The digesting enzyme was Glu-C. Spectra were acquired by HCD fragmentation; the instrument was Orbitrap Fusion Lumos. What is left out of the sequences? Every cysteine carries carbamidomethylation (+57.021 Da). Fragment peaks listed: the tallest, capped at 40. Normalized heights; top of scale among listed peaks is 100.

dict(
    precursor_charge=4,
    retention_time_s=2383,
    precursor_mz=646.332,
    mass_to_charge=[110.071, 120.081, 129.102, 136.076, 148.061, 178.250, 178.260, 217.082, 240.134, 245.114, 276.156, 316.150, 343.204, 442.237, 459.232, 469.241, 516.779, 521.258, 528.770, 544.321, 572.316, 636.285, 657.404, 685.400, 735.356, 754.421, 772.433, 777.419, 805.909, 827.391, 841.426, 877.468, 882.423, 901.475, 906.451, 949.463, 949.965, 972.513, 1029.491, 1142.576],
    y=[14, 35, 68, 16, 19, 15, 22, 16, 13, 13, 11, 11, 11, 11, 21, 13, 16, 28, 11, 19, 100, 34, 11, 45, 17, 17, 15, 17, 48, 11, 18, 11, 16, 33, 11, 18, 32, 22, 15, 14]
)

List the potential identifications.
RTSGGLLSEAPNEKLFFVDTGSKE, probability 99%

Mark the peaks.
{"572.316": "b6", "805.909": "y14²⁺", "685.400": "b7", "120.081": "imm(F)", "636.285": "y6", "901.475": "b9", "949.965": "y17²⁺+i", "521.258": "y5", "972.513": "b10", "459.232": "b5", "544.321": "a6", "148.061": "y1", "841.426": "y15²⁺", "949.463": "y17²⁺", "735.356": "y7", "754.421": "b8-H2O", "777.419": "b15²⁺", "882.423": "y8", "217.082": "int(SE)", "772.433": "b8", "1029.491": "y9", "1142.576": "y10", "469.241": "int(PNEK)", "316.150": "int(VDT)", "442.237": "b9-H2O²⁺", "276.156": "y2", "343.204": "b7²⁺", "657.404": "a7"}

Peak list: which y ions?
y1, y2, y5, y6, y7, y8, y9, y10, y14, y15 and y17.